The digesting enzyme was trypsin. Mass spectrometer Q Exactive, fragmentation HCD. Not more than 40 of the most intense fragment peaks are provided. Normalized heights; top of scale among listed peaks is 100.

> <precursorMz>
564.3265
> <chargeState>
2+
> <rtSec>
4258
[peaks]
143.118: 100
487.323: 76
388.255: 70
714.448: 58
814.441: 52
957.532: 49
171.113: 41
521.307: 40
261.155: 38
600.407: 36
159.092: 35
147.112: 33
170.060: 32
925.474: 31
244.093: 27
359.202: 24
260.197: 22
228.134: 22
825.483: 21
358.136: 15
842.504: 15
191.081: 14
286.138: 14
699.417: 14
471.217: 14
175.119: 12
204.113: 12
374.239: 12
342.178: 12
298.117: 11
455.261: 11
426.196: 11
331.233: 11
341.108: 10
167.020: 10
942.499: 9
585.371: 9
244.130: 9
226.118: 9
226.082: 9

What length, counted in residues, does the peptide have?
The peptide has 11 residues.

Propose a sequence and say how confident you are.
GLDQNIVGAIK
Confidence: 0.99
Next best: none found

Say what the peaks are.
143.12 a2+
487.32 y5+
388.26 y4+
714.45 y7+
957.53 y9+
171.11 b2+
600.41 y6+
147.11 y1+
244.09 int. DQ
260.20 y2+
228.13 int. NI
825.48 y8-NH3+
358.14 int. DQN
842.50 y8+
286.14 b3+
471.22 int. LDQN
455.26 int. QNIV
331.23 y3+

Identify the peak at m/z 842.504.
The signal at m/z 842.504 corresponds to y8+, namely the last 8 residues (QNIVGAIK), charge 1+.